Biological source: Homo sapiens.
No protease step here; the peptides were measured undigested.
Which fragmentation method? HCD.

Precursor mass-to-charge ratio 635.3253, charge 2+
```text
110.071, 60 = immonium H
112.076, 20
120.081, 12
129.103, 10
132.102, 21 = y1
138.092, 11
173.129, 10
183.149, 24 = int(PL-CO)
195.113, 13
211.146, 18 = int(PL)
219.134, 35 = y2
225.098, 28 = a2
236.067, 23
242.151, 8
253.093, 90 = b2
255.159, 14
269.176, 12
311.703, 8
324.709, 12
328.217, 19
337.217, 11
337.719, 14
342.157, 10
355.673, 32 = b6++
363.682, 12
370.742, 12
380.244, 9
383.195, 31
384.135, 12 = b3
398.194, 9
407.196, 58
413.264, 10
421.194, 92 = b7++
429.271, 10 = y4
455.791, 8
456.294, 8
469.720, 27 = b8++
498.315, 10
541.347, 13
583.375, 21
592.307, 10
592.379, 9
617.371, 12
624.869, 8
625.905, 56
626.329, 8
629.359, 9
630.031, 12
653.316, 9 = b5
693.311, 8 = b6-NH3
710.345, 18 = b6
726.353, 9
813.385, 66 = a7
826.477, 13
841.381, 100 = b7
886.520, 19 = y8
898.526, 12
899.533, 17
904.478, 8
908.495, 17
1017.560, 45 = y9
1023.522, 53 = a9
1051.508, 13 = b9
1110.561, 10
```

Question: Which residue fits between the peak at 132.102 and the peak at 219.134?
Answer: A gap of 87.032 fits serine (S), residue mass 87.032.

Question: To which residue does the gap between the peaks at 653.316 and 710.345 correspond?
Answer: The two peaks differ by 57.029; this matches glycine (G), residue mass 57.021.

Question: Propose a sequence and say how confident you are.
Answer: DHMLRGMPLSL
Conf.: 0.99